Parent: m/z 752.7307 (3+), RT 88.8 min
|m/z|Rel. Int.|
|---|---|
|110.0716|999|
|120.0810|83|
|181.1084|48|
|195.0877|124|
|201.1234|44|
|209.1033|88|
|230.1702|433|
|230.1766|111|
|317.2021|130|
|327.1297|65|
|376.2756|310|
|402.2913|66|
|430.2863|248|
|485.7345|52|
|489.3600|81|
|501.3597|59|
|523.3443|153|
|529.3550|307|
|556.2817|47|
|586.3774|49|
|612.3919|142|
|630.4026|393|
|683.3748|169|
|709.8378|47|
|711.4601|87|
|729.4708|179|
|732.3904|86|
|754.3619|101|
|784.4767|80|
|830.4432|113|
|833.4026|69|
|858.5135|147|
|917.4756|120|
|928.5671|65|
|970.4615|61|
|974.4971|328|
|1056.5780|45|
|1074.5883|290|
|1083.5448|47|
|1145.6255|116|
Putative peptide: [TMT6plex]-SLVTVETDAHGSFC[Carbamidomethyl]FK[TMT6plex]
Reliability: 0.99
Chemical formula: C95[13C]8H160N22[15N]2O30S; Precursor mass error: +1.8 ppm; Backbone bonds with an ion: 14 of 15; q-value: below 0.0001; Order not shown by the fragments: T7-D8
Matched peaks:
- H immonium, 110.0716
- cleaved tag, 230.1702
- b4, 630.4026
- y6, 974.4971
- y1, 376.2756
- b3, 529.3550
- b8, 1074.5883
- b2, 430.2863
- b5, 729.4708
- y3, 683.3748
- y2, 523.3443
- b6, 858.5135
- b4-H2O, 612.3919
- b1, 317.2021
- int(HG), 195.0877
- y5, 917.4756
- b9, 1145.6255
- y4, 830.4432
- int(AH), 209.1033
- b5-H2O, 711.4601
- F immonium, 120.0810
- a2, 402.2913
- a3, 501.3597
- int(AH-CO), 181.1084
- y7++, 556.2817
- b8-H2O, 1056.5780
- int(VT), 201.1234

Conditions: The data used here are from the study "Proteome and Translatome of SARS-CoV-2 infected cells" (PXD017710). The sample comes from Homo sapiens. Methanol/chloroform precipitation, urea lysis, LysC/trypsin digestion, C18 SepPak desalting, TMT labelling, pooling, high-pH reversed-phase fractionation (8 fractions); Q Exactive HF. Conditions of this sample: run type: fraction series; material: cells; fraction: 7. Digestion enzyme: trypsin. Spectra from Q Exactive HF, fragmentation method HCD.